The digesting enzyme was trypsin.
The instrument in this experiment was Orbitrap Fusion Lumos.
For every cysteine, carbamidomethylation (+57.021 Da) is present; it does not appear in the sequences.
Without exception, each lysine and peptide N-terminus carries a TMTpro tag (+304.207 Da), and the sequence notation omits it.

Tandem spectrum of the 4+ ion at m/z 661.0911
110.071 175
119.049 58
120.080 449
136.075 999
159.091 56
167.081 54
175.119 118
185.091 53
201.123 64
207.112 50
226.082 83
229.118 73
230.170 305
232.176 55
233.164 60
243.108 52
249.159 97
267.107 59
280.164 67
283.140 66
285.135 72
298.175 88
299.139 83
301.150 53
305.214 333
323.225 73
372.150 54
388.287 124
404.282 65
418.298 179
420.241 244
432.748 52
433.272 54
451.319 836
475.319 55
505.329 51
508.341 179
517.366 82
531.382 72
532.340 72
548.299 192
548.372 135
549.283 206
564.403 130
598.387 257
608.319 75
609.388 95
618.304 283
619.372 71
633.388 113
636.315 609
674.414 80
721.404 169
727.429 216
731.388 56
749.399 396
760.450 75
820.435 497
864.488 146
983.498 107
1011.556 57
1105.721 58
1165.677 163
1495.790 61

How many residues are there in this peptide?
Number of residues: 16.

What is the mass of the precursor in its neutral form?
2640.335 Da, found by subtracting 1.00728 from the m/z and multiplying the difference by 4.

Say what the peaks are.
110.071 imm H | 120.080 imm F | 136.075 imm Y | 201.123 internal SL | 243.108 internal NQ | 267.107 internal HE | 285.135 internal FH | 305.214 intact tag | 372.150 internal ENQ | 420.241 b1 | 432.748 y4 2+ | 451.319 y1 | 549.283 b2 | 598.387 y2 | 608.319 a3 | 618.304 b3-H2O | 636.315 b3 | 721.404 a4 | 727.429 y3 | 731.388 b4-H2O | 749.399 b4 | 820.435 b5 | 864.488 y4 | 983.498 b6 | 1011.556 y5 | 1495.790 y9

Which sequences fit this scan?
* DESLAYYIENQFHEFK (0.99)

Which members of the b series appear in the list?
b1, b2, b3, b4, b5 and b6.

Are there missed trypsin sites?
None present.

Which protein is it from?
Transferrin receptor protein 1 (Tfrc, Q62351), residues 164 to 179.

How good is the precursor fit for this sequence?
m/z calculated: 661.0912. Resulting error: -0.2 ppm.